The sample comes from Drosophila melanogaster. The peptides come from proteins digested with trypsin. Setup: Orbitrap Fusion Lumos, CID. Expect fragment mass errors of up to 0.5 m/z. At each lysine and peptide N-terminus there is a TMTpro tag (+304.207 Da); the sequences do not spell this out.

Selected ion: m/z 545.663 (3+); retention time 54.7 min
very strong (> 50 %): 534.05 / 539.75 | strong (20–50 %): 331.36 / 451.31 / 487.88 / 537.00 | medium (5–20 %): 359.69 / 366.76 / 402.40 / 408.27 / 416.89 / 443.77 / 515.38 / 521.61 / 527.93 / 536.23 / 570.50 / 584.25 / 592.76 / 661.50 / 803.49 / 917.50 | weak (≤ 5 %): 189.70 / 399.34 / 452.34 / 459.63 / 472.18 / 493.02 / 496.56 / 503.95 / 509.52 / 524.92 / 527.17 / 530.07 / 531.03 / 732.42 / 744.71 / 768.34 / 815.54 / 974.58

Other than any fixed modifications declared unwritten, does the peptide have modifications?
None to report.

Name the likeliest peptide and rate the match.
#1 VQEAANGPLK | very strong, 99%

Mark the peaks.
y3++ or b3++ 331.36, y4++ 359.69, b4++ 366.76, b5++ 402.40, y5++ 416.89, y1 451.31, y7++ or b7++ 487.88, b2-NH3 515.38, b8++ 536.23, prec-H2O+++ 539.75, b9-H2O++ or b9-NH3++ 584.25, y3 661.50, b4 732.42, b5 803.49, y5-NH3 815.54, b6 917.50

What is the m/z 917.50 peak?
What appears at m/z 917.50 is b6, namely the first 6 residues (VQEAAN), charge 1+.

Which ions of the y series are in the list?
y1, y3, y4 and y5.

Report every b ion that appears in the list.
b4, b5, b6 and b8.

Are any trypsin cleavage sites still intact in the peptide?
No site was missed.